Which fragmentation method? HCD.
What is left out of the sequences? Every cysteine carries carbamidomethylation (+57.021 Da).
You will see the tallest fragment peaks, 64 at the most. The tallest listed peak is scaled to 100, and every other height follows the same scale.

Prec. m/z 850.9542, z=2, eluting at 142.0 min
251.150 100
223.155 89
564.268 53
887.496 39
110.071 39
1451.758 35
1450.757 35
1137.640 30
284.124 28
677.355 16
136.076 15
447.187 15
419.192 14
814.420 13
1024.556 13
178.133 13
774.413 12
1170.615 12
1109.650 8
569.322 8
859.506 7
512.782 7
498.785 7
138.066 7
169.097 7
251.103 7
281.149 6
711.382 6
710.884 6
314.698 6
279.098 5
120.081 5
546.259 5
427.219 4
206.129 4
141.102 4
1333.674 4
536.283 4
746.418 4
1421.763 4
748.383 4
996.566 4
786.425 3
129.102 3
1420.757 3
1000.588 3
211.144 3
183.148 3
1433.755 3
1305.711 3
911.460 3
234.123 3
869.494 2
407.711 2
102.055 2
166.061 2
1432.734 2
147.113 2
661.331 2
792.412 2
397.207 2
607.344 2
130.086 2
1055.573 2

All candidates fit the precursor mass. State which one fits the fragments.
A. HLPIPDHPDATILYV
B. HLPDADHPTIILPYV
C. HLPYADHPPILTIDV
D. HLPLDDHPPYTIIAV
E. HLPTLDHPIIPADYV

Choice E, HLPTLDHPIIPADYV. b and y ion matches: 7 for A, 7 for B, 4 for C, 4 for D and 14 for E.

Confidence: confident, 99%
Interpreted peaks: 281.149 = y(2)+; 564.268 = y(5)+; 1450.757 = y(13)+; 251.150 = b(2)+; 677.355 = b(6)+; 814.420 = b(7)+; 407.711 = b(7)++; 1024.556 = b(9)+; 512.782 = b(9)++; 1137.640 = b(10)+; 569.322 = b(10)++; 1420.757 = b(13)+; 710.884 = b(13)++; 792.412 = b(14)++; 546.259 = y(5)-H2O+; 1432.734 = y(13)-H2O+; 223.155 = a(2)+; 786.425 = a(7)+; 996.566 = a(9)+; 1109.650 = a(10)+; 141.102 = int(PA-CO); 169.097 = int(PA); 183.148 = int(LP-CO); 211.144 = int(LP); 251.103 = int(DY-CO); 279.098 = int(DY); 284.124 = int(PAD); 397.207 = int(IPAD); 427.219 = int(PTLD); 447.187 = int(PADY); 607.344 = int(PIIPAD); 661.331 = int(PTLDHP); 110.071 = imm. H; 136.076 = imm. Y; 711.382 = b(13)++ M+1; 1421.763 = b(13)+ M+1; 1451.758 = y(13)+ M+1